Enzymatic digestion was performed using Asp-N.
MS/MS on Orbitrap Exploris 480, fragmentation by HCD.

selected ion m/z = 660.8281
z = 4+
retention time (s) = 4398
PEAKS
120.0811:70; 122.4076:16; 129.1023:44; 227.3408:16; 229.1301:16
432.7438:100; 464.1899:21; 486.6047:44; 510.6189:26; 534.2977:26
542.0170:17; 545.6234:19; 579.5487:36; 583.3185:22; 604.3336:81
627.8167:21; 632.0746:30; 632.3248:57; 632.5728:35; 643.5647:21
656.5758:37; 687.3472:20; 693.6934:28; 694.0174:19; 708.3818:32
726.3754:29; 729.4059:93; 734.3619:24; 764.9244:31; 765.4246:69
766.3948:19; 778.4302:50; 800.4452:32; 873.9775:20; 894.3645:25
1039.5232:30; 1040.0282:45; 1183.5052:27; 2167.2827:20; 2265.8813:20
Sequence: DPNHVTDDFAAHLTLEHRAPRDL, probability 90%
Modifications: none | Calculated mass: 2639.2841 Da | Precursor error: -0.3 ppm | Share of listed intensity explained: 58% | Bond coverage: 9 of 22 | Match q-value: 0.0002
Identified fragments:
432.7438 → y(7) 2+
729.4059 → y(12) 2+
604.3336 → y(10) 2+
120.0811 → immonium F
632.3248 → y(22) 4+ isotope
1040.0282 → y(18) 2+ isotope
486.6047 → y(12) 3+
656.5758 → p-NH3 4+
632.5728 → y(22) 4+ 2nd isotope
800.4452 → y(14) 2+
764.9244 → y(13) 2+
1039.5232 → y(18) 2+
632.0746 → y(22) 4+
726.3754 → y(19) 3+
1183.5052 → b(11)
894.3645 → b(8)
464.1899 → b(4)
873.9775 → y(15) 2+